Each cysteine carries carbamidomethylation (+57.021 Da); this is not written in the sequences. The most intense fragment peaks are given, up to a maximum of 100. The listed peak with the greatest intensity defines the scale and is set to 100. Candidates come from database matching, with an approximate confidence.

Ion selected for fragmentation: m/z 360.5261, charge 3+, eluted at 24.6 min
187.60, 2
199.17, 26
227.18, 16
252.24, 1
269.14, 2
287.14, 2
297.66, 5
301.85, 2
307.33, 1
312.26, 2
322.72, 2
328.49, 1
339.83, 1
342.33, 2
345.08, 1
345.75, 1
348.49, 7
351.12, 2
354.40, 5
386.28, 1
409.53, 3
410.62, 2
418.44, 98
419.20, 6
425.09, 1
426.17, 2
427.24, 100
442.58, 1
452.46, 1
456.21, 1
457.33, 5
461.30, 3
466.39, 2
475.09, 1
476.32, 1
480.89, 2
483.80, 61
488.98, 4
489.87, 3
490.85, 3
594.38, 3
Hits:
1. LLQMHANSR[Label:13C(6)15N(4)] 98%
Modifications: a heavy SILAC label on R9 | Cleavages seen: 4 of 8 | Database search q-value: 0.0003 | Species: Staphylococcus aureus | Residues the ladder does not order: Q3-M4, A6-R9
What each peak is: a2 or y5³⁺ (199.17), b2 (227.18), y5²⁺ (297.66), b5²⁺ (312.26), y7-H2O²⁺ (418.44), y7²⁺ (427.24), y4 (457.33), y8²⁺ (483.80), y5 (594.38)

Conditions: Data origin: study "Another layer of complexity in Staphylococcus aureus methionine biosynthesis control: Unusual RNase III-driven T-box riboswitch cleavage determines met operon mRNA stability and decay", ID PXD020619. The specimen is from Staphylococcus aureus subsp. aureus str. Newman. The digest was prepared with trypsin. The fragments were produced by CID. Fragment m/z values are accurate only to about 0.5.